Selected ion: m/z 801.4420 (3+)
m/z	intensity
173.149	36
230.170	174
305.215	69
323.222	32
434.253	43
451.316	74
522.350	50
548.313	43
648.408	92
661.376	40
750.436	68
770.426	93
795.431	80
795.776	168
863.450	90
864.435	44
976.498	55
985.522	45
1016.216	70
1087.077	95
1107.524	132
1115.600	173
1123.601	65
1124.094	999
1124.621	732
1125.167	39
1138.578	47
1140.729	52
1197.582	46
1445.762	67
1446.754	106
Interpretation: [TMTpro]-ENLSDEDK[TMTpro]LNNAK[TMTpro] (confidence 99%)
PTMs: a TMTpro tag on the N-terminus, a TMTpro tag on K8 and a TMTpro tag on K13
Error: -9.5 ppm
Share of listed intensity explained: 25%
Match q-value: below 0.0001
Organism: Homo sapiens
Neutral mass: 2401.304 Da
Fragment assignments:
434.25	b1
451.32	y1
522.35	y2
648.41	y6++
661.38	b3
750.44	y4
770.43	b8++
795.43	prec-H2O+++
795.78	prec-NH3+++
863.45	b5
976.50	b12++
1107.52	b7

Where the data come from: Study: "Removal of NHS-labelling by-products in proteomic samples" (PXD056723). Organisms in this study: Homo sapiens and Bos taurus. Recorded for this sample: strain: Expi293; material: cell line tryptic peptides; treatment: Tris quench. The proteins underwent trypsin digestion. Setup: Orbitrap Ascend, HCD.